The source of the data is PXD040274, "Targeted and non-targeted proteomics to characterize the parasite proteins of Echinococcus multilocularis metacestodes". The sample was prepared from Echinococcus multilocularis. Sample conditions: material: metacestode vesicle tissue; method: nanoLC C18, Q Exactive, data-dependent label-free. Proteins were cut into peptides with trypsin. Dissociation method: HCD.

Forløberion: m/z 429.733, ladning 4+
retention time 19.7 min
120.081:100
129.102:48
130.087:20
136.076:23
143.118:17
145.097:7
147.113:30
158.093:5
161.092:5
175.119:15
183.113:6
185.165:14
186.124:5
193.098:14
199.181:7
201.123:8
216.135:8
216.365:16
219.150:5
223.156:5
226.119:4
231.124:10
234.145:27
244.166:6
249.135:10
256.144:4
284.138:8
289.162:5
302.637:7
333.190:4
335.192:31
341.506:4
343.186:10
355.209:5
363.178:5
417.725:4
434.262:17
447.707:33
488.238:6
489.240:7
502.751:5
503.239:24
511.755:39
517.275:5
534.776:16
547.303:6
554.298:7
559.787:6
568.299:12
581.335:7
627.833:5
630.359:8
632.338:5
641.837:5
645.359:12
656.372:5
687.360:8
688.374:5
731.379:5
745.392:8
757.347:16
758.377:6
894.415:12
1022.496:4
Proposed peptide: KHNLEREDIFVTSK
Assignment confidence: 90%
Modifications: none | Elemental formula: C75H122N22O24 | Theoretical neutral mass: 1714.9002 Da | Intensity explained: 52% | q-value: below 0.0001 | Species: Echinococcus multilocularis | Precursor neutral mass: 1714.903 Da
Peak annotations: Imm-F 120.081; y1-18 129.102; b8^2 511.755; y3 335.192; y1 147.113; y2 234.145; b8-17^2 503.239; y1-17 130.087; y4 434.262; b9^2 568.299; b2-17 249.135; y2-18 216.135; VT internal 201.123; y5 581.335; VT-18 internal 183.113; b9-17^2 559.787; b10^2 641.837; b3-17 363.178; b8-18^2 502.751; b8^3 341.506; b8 1022.496